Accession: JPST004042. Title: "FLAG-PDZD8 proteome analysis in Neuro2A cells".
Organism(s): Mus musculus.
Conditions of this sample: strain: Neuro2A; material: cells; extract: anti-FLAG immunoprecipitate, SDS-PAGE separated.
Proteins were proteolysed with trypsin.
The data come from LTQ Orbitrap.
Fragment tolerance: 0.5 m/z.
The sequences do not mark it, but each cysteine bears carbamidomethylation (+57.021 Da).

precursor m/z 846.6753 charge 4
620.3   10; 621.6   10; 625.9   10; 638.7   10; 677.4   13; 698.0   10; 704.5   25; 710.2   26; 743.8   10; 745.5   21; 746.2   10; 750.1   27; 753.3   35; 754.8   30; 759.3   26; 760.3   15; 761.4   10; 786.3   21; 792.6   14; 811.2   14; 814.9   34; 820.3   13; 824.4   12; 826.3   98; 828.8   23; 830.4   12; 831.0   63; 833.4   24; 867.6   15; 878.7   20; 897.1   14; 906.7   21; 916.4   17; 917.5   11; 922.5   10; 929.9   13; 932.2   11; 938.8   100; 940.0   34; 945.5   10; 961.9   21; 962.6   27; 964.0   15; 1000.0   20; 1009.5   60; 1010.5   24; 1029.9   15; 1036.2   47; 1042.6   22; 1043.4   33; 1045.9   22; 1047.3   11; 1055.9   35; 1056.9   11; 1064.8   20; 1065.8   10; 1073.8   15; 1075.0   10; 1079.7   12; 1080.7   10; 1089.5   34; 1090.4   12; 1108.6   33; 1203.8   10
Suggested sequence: EKELHLVEEVSTLPKEEHFVGQM[Oxidation]SLSENK isolated at M+1 (prob. 0.98)
Calculated monoisotopic mass: 3381.6762 Da; Share of listed intensity explained: 29%; Bonds covered: 9 of 28; Taxon: Mus musculus; Order taken from the database: E1-V10, T12-L13, P14-K15, E16-H18, G21-Q22, S24-K29
Fragment ions: y6 677.4, y7 824.4, y14^2 826.3, y16^2 938.8, y9 1009.5, y9 13C 1010.5, y18^2 1045.9, b18^2 1064.8, y19^2 1089.5, y10 1108.6